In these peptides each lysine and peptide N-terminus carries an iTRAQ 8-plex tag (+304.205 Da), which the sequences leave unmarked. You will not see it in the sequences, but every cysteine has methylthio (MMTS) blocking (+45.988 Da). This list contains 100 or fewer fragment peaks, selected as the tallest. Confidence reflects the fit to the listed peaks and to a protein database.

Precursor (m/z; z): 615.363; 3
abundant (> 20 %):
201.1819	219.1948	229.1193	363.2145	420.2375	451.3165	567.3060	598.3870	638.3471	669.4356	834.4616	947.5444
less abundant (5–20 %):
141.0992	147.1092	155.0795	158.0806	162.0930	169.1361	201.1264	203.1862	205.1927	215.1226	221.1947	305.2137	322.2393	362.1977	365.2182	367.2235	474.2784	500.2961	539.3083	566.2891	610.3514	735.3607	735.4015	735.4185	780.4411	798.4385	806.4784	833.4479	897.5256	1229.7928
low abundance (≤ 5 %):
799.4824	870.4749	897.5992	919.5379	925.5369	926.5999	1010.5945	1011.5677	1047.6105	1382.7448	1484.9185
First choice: DFAPVIVEAFK
Confidence in the match: firm
Could also be: none close
Modifications: only the fixed ones | Molecular formula: C74[13C]14H138N18[15N]2O22 | Calculated monoisotopic mass: 1843.0705 Da | Share of listed intensity explained: 60% | Backbone bonds with an ion: 9 of 10
Assigned peaks: [(638.3471, "b3"), (834.4616, "b5"), (451.3165, "y1"), (598.3870, "y2"), (567.3060, "b2"), (947.5444, "b6"), (420.2375, "b1"), (669.4356, "y3"), (229.1193, "VE internal"), (735.4015, "b4"), (539.3083, "a2"), (305.2137, "intact tag"), (897.5256, "y5"), (610.3514, "a3"), (780.4411, "y4-H2O")]

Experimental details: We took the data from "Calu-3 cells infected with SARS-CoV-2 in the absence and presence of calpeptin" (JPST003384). Sample organism: Homo sapiens. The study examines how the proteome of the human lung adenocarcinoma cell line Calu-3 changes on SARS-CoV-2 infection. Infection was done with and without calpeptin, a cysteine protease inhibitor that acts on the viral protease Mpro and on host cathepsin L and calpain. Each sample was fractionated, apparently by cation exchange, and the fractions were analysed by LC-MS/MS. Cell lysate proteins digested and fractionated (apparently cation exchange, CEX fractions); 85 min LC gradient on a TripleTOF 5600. Conditions of this sample: strain: Calu-3; material: cells. Digested with trypsin. These spectra were measured on TripleTOF 5600.